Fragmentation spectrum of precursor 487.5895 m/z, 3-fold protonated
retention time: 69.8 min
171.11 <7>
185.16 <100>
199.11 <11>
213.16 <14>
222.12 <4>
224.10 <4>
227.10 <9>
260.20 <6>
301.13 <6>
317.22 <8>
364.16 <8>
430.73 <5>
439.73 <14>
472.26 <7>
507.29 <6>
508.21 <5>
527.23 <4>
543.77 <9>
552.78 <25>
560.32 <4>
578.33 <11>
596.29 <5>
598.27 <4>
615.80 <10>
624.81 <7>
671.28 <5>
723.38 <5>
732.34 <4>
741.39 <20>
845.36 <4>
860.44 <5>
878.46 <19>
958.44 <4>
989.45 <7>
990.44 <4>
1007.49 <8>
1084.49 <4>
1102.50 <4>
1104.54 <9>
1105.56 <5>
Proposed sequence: VIGSPEHYAW[+3.9949]GIK 90%
Calculated mass: 1459.7460 Da; Share of listed intensity explained: 79%; Bonds covered: 10 of 12; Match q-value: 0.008; Residues the ladder does not order: V1-I2, I12-K13
Peak assignments: internal IG 171.11, a2 185.16, internal PE-CO 199.11, b2 213.16, internal PE 227.10, y2 260.20, internal HY 301.13, y3 317.22, internal PEH 364.16, y7^2 439.73, y4 507.29, internal PEHY 527.23, y9-H2O^2 543.77, y9^2 552.78, y5 578.33, y10^2 596.29, y11-H2O^2 615.80, y11^2 624.81, y6 741.39, y7 878.46, y8 1007.49, y9 1104.54

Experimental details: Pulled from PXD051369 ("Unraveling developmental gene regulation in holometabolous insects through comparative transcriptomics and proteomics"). Biological source: Bombyx mori. Proteins were subjected to digestion with trypsin. Which instrument and fragmentation? Orbitrap Exploris 480 and HCD.